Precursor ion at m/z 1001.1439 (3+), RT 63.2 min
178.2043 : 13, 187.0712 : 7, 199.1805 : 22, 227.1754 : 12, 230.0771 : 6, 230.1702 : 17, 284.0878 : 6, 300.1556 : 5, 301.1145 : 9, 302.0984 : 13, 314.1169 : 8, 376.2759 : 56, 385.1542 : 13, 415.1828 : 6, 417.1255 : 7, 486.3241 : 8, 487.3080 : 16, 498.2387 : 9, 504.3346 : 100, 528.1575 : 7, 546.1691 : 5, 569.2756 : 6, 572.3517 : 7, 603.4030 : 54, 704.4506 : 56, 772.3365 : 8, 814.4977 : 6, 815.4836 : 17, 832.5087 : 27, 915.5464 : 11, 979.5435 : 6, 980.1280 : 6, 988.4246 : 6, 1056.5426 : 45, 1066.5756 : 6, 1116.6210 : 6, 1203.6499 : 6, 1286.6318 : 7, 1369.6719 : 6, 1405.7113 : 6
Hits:
  LLEDGEDFSLNDALDSSNSM[+15.9949]QTVQK[+229.1629]	90%
Mods: oxidation on M20 and a TMT 6/10/11-plex tag on K25; Calculated mass: 3000.4073 Da; Mass error: +0.9 ppm; Matched intensity: 79%; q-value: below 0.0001; Source protein: Keratin, type I cytoskeletal 18 (Krt18, P05784); Protein positions: 376-400; Organism: Mus musculus; Precursor neutral mass: 3000.410 Da
Marked peaks:
178.2043 : 13 unknown, 187.0712 : 7 internal GE, 199.1805 : 22 a2+, 227.1754 : 12 b2+, 230.0771 : 6 internal ND, 230.1702 : 17 tag ion, 284.0878 : 6 internal EDG-H2O, 300.1556 : 5 internal DAL, 301.1145 : 9 internal NDA, 302.0984 : 13 internal EDG, 314.1169 : 8 unknown, 376.2759 : 56 y1+, 385.1542 : 13 unknown, 415.1828 : 6 internal LEDG, 417.1255 : 7 internal DGED, 486.3241 : 8 y2-H2O+, 487.3080 : 16 y2-NH3+, 498.2387 : 9 unknown, 504.3346 : 100 y2+, 528.1575 : 7 unknown, 546.1691 : 5 unknown, 569.2756 : 6 unknown, 572.3517 : 7 unknown, 603.4030 : 54 y3+, 704.4506 : 56 y4+, 772.3365 : 8 b7+, 814.4977 : 6 y5-H2O+, 815.4836 : 17 y5-NH3+, 832.5087 : 27 y5+, 915.5464 : 11 y6-CH4SO+, 979.5435 : 6 y6+, 980.1280 : 6 unknown, 988.4246 : 6 b9-H2O+, 1056.5426 : 45 unknown, 1066.5756 : 6 y7+, 1116.6210 : 6 y8-CH4SO+, 1203.6499 : 6 y9-CH4SO+, 1286.6318 : 7 unknown, 1369.6719 : 6 unknown, 1405.7113 : 6 y11-CH4SO+

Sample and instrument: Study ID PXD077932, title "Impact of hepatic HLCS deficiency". Organism(s): Mus musculus. Conditions of this sample: run type: fraction series; material: liver; genotype: Hlcs floxed; time: 24 h fasted; tmt mix: eGFP-injected control and iCre-injected Hlcs liver knockout; fraction: 22. Proteins were cut into peptides with trypsin. Fragmentation was carried out by HCD, with Orbitrap Fusion Lumos as the instrument.